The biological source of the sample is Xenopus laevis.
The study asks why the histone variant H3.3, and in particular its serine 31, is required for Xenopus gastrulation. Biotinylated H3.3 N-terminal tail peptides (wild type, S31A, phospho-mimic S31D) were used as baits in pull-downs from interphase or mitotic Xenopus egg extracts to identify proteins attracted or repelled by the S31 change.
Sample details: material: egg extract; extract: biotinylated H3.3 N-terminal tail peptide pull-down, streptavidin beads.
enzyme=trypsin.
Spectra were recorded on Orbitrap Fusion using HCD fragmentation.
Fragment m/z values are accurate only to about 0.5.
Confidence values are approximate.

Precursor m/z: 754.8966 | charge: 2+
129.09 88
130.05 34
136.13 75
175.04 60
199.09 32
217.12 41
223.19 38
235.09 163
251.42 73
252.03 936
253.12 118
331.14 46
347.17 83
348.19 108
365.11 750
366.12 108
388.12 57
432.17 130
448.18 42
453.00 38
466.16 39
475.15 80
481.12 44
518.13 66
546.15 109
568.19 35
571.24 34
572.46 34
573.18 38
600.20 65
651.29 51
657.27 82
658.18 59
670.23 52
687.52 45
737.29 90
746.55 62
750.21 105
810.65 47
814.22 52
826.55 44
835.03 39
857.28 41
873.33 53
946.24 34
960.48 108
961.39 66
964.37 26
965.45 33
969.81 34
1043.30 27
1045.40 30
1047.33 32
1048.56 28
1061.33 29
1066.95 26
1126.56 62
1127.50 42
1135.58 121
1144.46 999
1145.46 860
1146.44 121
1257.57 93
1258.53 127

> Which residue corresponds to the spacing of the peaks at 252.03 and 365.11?
The gap is 113.08, which matches leucine or isoleucine (L/I), residue mass 113.08.

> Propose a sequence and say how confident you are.
NHIPSPIGFASGPSK (confidence 99%)

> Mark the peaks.
129.09 [y1-18], 235.09 [b2-17], 252.03 [b2], 331.14 [y3], 347.17 [b3-18 or y7^2], 348.19 [b3-17], 365.11 [b3], 366.12 [b3+i], 388.12 [y4], 432.17 [y9^2], 475.15 [y5], 546.15 [y6], 750.21 [y8], 960.48 [y10], 961.39 [y10+i], 1126.56 [y12-18], 1144.46 [y12], 1145.46 [y12+i], 1257.57 [y13], 1258.53 [b13-17]